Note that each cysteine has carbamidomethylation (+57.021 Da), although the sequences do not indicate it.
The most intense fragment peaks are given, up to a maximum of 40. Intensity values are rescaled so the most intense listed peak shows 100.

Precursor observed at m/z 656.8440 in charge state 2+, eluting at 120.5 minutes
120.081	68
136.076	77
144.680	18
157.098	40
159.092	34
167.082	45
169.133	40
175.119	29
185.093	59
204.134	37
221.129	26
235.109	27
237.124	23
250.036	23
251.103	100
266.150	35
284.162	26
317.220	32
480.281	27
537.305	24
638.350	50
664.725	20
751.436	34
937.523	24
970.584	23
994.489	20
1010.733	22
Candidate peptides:
#1 DYPSVITGYLGK | almost certain, 99%
Elemental formula: C61H93N13O19 | Precursor mass error: +1.8 ppm | Matched intensity: 62% | Backbone bonds with an ion: 7 of 11 | Protein match: Membrane protein (PMI2745, B4EYJ0) | Protein positions: 101-112 | Species: Proteus mirabilis | Measured neutral mass: 1311.673 Da | Order not shown by the fragments: D1-P3, S4-V5, G11-K12
Identified fragments: 136.076 imm(Y); 157.098 internal-PS-CO; 167.082 internal-PS-H2O; 185.093 internal-PS; 204.134 y2; 251.103 a2; 266.150 internal-PSV-H2O; 284.162 internal-PSV; 317.220 y3; 480.281 y4; 537.305 y5; 638.350 y6; 751.436 y7; 937.523 y9

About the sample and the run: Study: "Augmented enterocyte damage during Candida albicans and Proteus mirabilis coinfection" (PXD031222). Species listed for the study: Candida albicans and Proteus mirabilis HI4320. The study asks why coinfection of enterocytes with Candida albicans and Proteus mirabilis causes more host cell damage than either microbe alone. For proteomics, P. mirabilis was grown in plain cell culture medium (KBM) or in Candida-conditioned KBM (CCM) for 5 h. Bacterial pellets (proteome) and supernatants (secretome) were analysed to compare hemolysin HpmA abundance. Sample conditions: strain: HI4320; medium: KBM cell culture medium; treatment: none (unconditioned medium); time: 5 h. Proteins were subjected to digestion with trypsin. Instrument = Q Exactive HF.